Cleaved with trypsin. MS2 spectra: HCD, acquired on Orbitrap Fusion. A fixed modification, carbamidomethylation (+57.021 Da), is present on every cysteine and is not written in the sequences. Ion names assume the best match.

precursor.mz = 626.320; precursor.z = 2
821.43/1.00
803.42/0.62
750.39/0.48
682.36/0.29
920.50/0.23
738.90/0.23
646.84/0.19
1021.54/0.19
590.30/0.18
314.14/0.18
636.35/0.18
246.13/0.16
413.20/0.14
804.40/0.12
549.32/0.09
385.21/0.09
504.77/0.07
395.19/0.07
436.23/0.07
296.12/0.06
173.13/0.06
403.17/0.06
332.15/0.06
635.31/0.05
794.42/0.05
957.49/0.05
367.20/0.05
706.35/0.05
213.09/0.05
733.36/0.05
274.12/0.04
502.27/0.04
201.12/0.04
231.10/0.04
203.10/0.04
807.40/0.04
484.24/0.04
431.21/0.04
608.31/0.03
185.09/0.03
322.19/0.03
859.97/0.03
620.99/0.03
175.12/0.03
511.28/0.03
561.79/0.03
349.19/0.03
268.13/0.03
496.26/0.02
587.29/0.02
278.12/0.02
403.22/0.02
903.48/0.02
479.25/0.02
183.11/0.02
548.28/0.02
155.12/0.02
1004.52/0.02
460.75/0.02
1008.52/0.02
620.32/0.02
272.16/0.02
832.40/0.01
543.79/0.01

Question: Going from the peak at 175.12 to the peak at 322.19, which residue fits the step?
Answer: The distance between the peaks is 147.07, which fits the residue mass of phenylalanine (F), 147.07.

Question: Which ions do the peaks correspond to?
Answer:
175.12,y1 +R
322.19,y2 +F
436.23,y3 +N
549.32,y4 +L
636.35,y5 +S
750.39,y6 +N
821.43,y7 +A
920.50,y8 +V
460.75,y8^2
1021.54,y9 +T
511.28,y9^2
231.10,b2 +ET
332.15,b3 +T
431.21,b4 +V
733.36,y6-NH3
803.42,y7-H2O
804.40,y7-NH3
1004.52,y9-NH3
502.27,y9-H2O^2
213.09,b2-H2O
314.14,b3-H2O
413.20,b4-H2O
484.24,b5-H2O
203.10,a2
403.22,a4
173.13,int TV-CO
183.11,int TV-H2O
201.12,int TV

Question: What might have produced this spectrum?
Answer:
1. ETTVANSLNFR | very strong
Probably co-isolated: TIKVDDVANLTASSASQR (3+), giving y5 548.28, y6 635.31, y7 706.35, y8 807.40